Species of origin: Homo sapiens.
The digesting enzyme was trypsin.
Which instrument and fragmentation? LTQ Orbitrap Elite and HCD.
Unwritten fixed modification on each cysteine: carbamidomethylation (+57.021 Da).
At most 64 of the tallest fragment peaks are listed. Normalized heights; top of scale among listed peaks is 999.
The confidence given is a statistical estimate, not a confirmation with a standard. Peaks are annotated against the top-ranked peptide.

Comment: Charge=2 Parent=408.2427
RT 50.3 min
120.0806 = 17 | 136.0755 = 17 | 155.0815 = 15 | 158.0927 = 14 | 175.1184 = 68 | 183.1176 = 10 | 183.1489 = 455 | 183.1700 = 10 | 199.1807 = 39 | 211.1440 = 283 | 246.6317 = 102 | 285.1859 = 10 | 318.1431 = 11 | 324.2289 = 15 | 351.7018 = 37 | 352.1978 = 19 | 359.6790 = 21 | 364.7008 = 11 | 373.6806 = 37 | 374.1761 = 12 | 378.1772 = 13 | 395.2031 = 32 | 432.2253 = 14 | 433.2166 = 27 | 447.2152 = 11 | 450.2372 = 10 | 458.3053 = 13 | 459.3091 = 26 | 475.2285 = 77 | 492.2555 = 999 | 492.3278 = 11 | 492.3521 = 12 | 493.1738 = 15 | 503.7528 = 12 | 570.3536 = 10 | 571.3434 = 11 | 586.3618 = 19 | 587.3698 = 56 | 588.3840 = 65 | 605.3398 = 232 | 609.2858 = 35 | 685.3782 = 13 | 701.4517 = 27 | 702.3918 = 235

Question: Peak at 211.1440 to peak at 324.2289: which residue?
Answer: Gap: 113.0849 | Match: leucine or isoleucine (L/I) | Residue mass: 113.0841

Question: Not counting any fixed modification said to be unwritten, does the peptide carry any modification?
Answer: No.

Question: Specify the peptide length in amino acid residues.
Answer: The peptide is 7 residues long.

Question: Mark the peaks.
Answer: 492.2555 y4 | 183.1489 a2 | 211.1440 b2 | 702.3918 y6 | 605.3398 y5 | 246.6317 y4^2 | 475.2285 y4-NH3 | 175.1184 y1 | 351.7018 y6^2 | 395.2031 y3 | 136.0755 Y immonium | 155.0815 PG internal | 324.2289 b3 | 158.0927 y1-NH3 | 378.1772 y3-NH3 | 318.1431 PGY internal

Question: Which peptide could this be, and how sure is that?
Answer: LPLPGYR (confident, 98%)

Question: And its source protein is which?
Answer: Plastin-2 (LCP1, P13796), residues 43 to 49.

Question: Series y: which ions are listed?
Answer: y1, y3, y4, y5 and y6.